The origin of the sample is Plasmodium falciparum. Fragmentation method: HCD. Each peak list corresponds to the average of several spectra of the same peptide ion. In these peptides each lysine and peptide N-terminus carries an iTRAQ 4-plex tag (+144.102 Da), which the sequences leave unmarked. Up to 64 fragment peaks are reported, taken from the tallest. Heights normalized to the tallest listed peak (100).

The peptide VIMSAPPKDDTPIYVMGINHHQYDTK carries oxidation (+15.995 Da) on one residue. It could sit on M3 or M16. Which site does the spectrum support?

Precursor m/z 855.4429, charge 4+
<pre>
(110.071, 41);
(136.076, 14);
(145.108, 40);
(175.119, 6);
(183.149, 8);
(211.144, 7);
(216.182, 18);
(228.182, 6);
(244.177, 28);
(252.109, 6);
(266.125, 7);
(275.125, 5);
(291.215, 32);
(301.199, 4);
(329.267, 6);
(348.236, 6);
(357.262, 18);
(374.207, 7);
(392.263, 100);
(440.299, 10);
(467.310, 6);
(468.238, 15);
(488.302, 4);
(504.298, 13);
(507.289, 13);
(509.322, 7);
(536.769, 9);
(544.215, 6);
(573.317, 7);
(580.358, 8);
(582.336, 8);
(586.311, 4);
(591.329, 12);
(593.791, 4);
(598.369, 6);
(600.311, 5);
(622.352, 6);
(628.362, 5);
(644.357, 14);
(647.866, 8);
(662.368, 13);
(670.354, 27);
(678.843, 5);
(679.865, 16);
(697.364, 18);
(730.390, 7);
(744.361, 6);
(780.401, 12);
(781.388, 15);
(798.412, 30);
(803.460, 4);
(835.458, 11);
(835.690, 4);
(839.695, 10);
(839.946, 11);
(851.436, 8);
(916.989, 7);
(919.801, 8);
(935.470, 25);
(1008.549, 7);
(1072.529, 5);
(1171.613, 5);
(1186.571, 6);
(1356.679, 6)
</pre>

site: M3 | peptide: VIM[Oxidation]SAPPKDDTPIYVMGINHHQYDTK. On the basis of b3 at 504.298, b5 at 662.368 and b10^2+ at 679.865, the site that fits is M3, not M16.

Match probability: 99%
Fragment ions:
110.07  imm(H)
136.08  imm(Y)
145.11  intact tag
183.15  internal PI-28
211.14  internal PI
216.18  a1
244.18  b1
252.11  internal NH
266.13  internal HQ
275.13  internal HH
291.22  y1
329.27  a2
357.26  b2
374.21  internal PIY
392.26  y2
440.30  b3-64
467.31  internal PPK
468.24  y6^2+
504.30  b3
507.29  y3
536.77  y7^2+
544.22  internal HQYD
573.32  b4-18
582.34  internal PPKD
591.33  b4
593.79  y8^2+
598.37  b5-64
600.31  internal PKDD
622.35  b9^2+
644.36  b5-18
662.37  b5
670.35  y4
678.84  y10^2+
679.87  b10^2+
697.36  internal PPKDD
730.39  b11^2+
744.36  y11^2+
780.40  y5-18
781.39  y5-17
798.41  y5
835.46  b13^2+
916.99  b14^2+
919.80  y21^3+
935.47  y6
1072.53  y7
1186.57  y8
1356.68  y10